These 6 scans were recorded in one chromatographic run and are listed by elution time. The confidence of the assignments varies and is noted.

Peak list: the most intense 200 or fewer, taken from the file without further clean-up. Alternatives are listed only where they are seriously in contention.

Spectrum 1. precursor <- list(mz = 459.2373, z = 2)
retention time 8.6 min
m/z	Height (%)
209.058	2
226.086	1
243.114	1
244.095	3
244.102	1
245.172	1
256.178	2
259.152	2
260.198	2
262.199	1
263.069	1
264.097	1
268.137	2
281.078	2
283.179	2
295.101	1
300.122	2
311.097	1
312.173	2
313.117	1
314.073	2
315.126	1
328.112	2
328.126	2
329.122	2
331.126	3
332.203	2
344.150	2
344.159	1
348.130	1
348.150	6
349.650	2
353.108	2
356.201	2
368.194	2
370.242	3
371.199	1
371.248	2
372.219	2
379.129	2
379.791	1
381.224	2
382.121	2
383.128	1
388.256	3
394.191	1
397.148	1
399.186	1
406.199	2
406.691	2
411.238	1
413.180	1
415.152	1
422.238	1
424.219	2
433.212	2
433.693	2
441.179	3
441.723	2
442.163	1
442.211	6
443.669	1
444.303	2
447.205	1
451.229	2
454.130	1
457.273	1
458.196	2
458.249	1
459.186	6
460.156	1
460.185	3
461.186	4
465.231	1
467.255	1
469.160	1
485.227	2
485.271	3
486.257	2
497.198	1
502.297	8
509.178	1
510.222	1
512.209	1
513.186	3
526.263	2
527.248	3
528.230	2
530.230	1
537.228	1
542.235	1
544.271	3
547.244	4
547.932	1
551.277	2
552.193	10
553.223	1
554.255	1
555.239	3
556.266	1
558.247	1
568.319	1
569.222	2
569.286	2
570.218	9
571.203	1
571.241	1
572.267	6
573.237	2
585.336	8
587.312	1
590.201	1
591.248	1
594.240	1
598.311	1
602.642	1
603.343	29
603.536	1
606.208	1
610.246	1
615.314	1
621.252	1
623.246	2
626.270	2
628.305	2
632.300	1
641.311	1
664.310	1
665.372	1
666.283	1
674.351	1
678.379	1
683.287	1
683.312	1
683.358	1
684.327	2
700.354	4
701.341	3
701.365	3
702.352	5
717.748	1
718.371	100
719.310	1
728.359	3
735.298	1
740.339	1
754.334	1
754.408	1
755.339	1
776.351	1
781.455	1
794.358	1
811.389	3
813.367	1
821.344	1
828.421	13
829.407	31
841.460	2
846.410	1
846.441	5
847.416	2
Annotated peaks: 260.20 = y2 | 313.12 = int DTN-H2O | 315.13 = b3 | 331.13 = int DTN | 344.16 = int TNQ | 370.24 = y3-H2O | 388.26 = y3 | 459.19 = int QDTN | 485.27 = y4-NH3 | 502.30 = y4 | 512.21 = b5-H2O | 513.19 = b5-NH3 | 530.23 = b5 | 585.34 = y5-H2O | 603.34 = y5 | 700.35 = y6-H2O | 701.34 = y6-NH3 | 718.37 = y6 | 754.33 = b7-NH3 | 755.34 = b7-NH3 M+1 | 828.42 = y7-H2O | 829.41 = y7-NH3 | 846.44 = y7
Leading candidate: AQDTNQLK (firm)
Explained intensity: 49%
Termini: one end was not made by the enzyme
Order not shown by the fragments: L7-K8

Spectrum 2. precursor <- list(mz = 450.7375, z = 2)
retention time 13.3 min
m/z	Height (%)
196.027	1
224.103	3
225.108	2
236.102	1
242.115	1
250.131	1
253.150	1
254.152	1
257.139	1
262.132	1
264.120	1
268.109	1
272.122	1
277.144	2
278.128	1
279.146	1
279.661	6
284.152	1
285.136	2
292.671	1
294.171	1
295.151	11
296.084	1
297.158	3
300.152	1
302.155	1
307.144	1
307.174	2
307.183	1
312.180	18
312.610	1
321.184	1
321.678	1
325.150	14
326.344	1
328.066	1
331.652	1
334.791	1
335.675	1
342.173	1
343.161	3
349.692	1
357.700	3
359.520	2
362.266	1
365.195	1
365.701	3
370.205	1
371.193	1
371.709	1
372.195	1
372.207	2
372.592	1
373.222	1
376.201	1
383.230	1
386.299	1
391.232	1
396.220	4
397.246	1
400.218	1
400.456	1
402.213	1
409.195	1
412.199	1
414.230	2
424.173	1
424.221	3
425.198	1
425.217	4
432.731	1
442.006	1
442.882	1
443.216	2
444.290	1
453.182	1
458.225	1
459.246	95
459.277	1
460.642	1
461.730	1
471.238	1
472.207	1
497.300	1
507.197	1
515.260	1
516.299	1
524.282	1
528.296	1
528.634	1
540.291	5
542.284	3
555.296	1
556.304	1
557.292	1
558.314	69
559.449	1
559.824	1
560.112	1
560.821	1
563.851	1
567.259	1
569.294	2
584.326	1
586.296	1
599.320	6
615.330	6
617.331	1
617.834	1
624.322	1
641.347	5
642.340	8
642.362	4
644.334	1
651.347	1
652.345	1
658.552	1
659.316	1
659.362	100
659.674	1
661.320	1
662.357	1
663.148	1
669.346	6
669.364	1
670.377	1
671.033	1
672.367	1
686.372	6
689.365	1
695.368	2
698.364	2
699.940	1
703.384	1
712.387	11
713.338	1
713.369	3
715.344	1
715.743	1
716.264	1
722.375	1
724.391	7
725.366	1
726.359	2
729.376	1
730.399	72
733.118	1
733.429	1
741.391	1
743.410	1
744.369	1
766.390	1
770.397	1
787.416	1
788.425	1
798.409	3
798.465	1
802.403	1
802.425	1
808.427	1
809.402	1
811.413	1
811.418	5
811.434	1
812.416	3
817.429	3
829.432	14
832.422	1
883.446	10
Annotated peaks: 224.10 = b3-H2O | 242.12 = b3 | 257.14 = int FH-CO | 279.66 = y4(2+) | 285.14 = int FH | 295.15 = y2-NH3 | 312.18 = y2 | 325.15 = b4-H2O | 343.16 = b4 | 365.70 = y6(2+) | 400.22 = y7-H2O(2+) | 424.22 = b5-H2O | 459.25 = y3 | 558.31 = y4 | 641.35 = y5-H2O | 642.34 = y5-NH3 | 659.36 = y5 | 698.36 = a7 | 712.39 = y6-H2O | 713.37 = y6-NH3 | 726.36 = b7 | 730.40 = y6 | 817.43 = y7
Leading candidate: T(-h2o)SATVFHR (fair); else TS(-h2o)ATVFHR (speculative)
Positional isomers that this scan does not fully resolve.

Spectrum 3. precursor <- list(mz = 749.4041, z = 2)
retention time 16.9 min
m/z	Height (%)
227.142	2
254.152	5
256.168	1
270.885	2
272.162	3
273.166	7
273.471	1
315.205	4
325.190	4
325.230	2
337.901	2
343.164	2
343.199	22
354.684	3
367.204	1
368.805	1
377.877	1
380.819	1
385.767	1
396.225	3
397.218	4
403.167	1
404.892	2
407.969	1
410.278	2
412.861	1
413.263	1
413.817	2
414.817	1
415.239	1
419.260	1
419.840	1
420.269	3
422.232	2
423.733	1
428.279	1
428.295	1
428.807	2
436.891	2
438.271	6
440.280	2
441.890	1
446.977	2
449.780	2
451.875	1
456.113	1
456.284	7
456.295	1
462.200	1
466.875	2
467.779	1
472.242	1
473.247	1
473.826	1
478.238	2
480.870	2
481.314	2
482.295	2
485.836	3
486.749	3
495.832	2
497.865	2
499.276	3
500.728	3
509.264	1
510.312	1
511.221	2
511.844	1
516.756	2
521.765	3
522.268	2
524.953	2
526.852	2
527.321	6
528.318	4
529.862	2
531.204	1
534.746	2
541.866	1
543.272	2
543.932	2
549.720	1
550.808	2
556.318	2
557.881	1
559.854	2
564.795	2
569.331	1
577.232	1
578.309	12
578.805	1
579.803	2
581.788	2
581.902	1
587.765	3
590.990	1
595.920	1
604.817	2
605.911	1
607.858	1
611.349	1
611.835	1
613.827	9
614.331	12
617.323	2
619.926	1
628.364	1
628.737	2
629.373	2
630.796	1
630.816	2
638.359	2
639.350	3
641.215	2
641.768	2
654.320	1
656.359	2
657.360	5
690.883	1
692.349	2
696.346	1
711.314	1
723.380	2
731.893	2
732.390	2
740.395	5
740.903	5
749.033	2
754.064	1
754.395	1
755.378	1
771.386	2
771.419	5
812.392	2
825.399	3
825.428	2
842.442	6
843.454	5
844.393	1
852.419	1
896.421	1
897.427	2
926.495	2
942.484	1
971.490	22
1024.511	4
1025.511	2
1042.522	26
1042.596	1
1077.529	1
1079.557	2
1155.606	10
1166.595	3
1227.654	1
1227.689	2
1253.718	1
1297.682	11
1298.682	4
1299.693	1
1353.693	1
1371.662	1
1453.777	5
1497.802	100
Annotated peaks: 254.15 = b3-H2O | 256.17 = int LAA | 272.16 = b3 | 315.21 = y2-NH3 | 325.19 = b4-H2O | 343.20 = b4 | 419.26 = y3 | 438.27 = b5-H2O | 456.28 = b5 | 521.77 = y9(2+) | 522.27 = y9(2+) M+1 | 527.32 = b6 | 556.32 = y4 | 578.31 = y10(2+) | 604.82 = y11-H2O(2+) | 613.83 = y11(2+) | 614.33 = y11(2+) M+1 | 628.36 = a7 | 638.36 = b7-H2O | 639.35 = y5-H2O | 656.36 = b7 | 657.36 = y5 | 740.40 = precursor-H2O(2+) | 740.90 = precursor-H2O(2+) M+1 | 754.40 = y6-NH3 | 771.42 = y6 | 825.43 = y7-NH3 | 842.44 = y7 | 942.48 = b10 | 971.49 = y8 | 1024.51 = y9-H2O | 1025.51 = y9-H2O M+1 | 1042.52 = y9 | 1079.56 = b11 | 1155.61 = y10 | 1166.60 = b12 | 1297.68 = y12 | 1298.68 = y12 M+1 | 1299.69 = y12 M+2 | 1497.80 = precursor
Leading candidate: SLAALAEANTHSK(cam)K (fair)

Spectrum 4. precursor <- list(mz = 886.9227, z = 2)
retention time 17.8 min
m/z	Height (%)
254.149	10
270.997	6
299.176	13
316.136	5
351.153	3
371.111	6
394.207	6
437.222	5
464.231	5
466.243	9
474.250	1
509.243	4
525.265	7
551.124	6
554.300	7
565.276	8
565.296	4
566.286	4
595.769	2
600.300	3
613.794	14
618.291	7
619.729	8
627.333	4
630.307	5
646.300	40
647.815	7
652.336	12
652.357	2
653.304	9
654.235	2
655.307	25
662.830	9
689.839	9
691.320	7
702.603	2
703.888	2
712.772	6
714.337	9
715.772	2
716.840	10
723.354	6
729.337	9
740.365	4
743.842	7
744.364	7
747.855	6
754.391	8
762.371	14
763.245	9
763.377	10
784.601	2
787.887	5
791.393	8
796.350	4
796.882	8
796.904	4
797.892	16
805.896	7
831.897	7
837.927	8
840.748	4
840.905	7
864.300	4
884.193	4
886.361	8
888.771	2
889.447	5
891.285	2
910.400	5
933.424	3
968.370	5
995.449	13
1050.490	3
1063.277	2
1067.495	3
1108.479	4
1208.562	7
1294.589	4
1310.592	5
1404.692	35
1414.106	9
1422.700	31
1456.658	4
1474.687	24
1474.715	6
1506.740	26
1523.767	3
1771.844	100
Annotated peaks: 254.15 = int GVP | 299.18 = b4 | 351.15 = y4 | 464.23 = y5 | 554.30 = b7 | 565.28 = y6 | 595.77 = b15-H2O(2+) | 646.30 = b16-H2O(2+) | 655.31 = b16(2+) | 723.35 = y8 | 762.37 = b18(2+) | 796.88 = b19-H2O(2+) | 805.90 = b19(2+) | 995.45 = y12 | 1050.49 = b13 | 1208.56 = b15 | 1404.69 = b17-H2O | 1422.70 = b17 | 1456.66 = y17-H2O | 1474.69 = y17 | 1523.77 = b18
Leading candidate: AAGVPGTHSGSGASATITSSG (good)
Explained intensity: 34%
Termini: one end was not made by the enzyme
Order not shown by the fragments: A1-V4, P5-T7, H8-S9, G10-A13, S14-A15, S20-G21

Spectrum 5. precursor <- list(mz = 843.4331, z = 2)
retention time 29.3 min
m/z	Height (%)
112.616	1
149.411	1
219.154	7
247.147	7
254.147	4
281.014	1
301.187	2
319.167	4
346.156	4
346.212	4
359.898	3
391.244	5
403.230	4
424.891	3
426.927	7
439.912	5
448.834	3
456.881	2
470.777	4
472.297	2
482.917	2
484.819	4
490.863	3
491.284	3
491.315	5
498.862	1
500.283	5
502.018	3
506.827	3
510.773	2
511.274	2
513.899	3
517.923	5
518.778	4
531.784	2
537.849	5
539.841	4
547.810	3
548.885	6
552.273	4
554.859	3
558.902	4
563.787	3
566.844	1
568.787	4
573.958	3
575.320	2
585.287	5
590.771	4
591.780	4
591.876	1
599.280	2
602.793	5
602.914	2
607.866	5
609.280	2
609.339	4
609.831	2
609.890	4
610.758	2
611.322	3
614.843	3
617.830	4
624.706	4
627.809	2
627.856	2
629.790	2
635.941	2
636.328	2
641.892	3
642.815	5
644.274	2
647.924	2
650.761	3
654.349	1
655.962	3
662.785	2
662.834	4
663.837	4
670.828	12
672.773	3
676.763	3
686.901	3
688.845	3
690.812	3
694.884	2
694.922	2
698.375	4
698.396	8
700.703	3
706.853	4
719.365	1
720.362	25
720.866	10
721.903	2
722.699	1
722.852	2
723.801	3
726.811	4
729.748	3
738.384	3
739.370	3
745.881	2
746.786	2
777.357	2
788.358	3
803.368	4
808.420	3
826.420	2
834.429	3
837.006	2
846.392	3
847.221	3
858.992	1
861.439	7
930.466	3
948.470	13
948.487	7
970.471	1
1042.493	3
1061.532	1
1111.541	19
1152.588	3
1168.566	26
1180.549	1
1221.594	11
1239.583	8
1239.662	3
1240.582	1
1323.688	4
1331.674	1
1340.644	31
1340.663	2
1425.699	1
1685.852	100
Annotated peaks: 247.15 = b2 | 346.21 = b3 | 500.28 = b5-H2O | 575.32 = b6 | 609.34 = y5-H2O | 670.83 = y12(2+) | 698.38 = y6 | 720.36 = y13(2+) | 720.87 = y13(2+) M+1 | 738.38 = b7 | 834.43 = precursor-H2O(2+) | 861.44 = y7 | 930.47 = y8-H2O | 948.47 = y8 | 970.47 = b9-H2O | 1111.54 = y9 | 1168.57 = y10 | 1221.59 = y11-H2O | 1239.58 = y11 | 1240.58 = y11 M+1 | 1340.64 = y12 | 1685.85 = precursor
Leading candidate: FVVTAGYSYAHTEIK (firm)
Explained intensity: 47%
Termini: one end was not made by the enzyme
Order not shown by the fragments: F1-V2, A10-K15

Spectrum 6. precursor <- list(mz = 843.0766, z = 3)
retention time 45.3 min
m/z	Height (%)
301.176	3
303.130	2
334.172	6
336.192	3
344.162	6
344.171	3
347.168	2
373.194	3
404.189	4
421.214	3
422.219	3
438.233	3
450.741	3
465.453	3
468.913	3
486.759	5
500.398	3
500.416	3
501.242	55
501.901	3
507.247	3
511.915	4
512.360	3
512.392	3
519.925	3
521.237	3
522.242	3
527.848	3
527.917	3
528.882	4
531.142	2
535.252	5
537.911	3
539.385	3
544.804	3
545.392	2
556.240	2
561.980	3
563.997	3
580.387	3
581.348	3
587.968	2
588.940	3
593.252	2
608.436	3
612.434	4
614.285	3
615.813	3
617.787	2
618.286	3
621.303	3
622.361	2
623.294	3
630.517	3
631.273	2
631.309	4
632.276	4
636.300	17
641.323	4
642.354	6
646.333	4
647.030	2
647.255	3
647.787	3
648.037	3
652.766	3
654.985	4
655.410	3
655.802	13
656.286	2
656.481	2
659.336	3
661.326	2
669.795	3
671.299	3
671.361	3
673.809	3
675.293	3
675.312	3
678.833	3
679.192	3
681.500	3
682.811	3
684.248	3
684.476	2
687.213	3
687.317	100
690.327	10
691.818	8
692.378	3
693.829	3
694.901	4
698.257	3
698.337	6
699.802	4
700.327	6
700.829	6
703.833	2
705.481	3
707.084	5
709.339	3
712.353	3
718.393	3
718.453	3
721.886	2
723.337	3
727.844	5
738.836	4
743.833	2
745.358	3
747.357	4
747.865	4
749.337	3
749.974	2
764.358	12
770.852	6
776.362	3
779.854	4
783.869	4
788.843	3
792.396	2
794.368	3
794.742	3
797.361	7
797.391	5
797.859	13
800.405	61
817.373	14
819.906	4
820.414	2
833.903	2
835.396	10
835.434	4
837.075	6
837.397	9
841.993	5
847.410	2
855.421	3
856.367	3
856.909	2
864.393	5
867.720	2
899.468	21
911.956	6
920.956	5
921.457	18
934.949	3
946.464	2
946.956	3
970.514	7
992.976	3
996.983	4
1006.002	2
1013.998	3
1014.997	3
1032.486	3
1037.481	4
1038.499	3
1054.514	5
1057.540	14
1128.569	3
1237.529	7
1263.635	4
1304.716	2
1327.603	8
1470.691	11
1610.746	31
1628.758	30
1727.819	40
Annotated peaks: 303.13 = int SNT | 334.17 = b3 | 344.16 = y6(2+) | 347.17 = y3 | 404.19 = y4 | 421.21 = b4 | 501.24 = y5 | 535.25 = b5 | 618.29 = b6-H2O | 636.30 = b6 | 675.31 = b7-H2O | 687.32 = y6 | 764.36 = b8 | 800.41 = y7 | 817.37 = b9-H2O | 835.40 = b9 | 837.08 = precursor-H2O(3+) | 837.40 = precursor-NH3(3+) | 899.47 = y8 | 946.46 = y19(2+) | 970.51 = y9 | 996.98 = y20(2+) | 1037.48 = b11 | 1057.54 = y10 | 1128.57 = y11 | 1470.69 = b15 | 1610.75 = b17-H2O | 1628.76 = b17 | 1727.82 = b18
Leading candidate: AYVSNTGAATTW(kyn)TAASAVLWPGDGR (good)
Explained intensity: 49%
Order not shown by the fragments: A1-V3, G7-A8, W12-A14, D23-R25

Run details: The sample was sourced from Caulobacter vibrioides NA1000. The sample: strain: NA1000; medium: PYE. The protease here was trypsin. Recorded on timsTOF Pro.